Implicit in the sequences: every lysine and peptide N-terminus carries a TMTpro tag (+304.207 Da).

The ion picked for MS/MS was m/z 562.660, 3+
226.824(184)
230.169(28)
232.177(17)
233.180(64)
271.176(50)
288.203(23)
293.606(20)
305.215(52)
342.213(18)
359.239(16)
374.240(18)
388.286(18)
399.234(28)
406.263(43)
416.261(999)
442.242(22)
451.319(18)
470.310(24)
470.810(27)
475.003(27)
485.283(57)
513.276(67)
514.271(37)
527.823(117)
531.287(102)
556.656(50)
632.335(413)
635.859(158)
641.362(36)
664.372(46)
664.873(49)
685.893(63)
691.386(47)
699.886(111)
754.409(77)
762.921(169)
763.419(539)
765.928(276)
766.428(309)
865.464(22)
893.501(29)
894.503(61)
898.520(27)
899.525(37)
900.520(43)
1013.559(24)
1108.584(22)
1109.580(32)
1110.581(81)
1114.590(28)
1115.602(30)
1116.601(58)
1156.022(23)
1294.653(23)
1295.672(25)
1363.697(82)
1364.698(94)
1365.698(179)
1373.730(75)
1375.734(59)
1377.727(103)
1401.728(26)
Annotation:
- 288.203: y2
- 359.239: y3
- 416.261: y4
- 531.287: y5
- 632.335: y6
- 406.263: b1
- 470.310: b3 2+
- 527.823: b4 2+
- 635.859: b6 2+
- 664.372: b7 2+
- 699.886: b8 2+
- 271.176: y2-NH3
- 342.213: y3-NH3
- 399.234: y4-NH3
- 556.656: parent-H2O 3+
- 305.215: intact tag
- 470.810: b3 2+ iso1
- 664.873: b7 2+ iso1
Candidates, best first:
1. TTKDTN[+0.9840]GALR - very strong, 99%
Backbone bonds with an ion: 7 of 9 | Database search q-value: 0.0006 | Neutral mass: 1684.958 Da | Order not fixed by the main ion series: T2-K3, L9-R10

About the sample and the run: Digestion protease: trypsin. Acquisition was done on Orbitrap Fusion Lumos.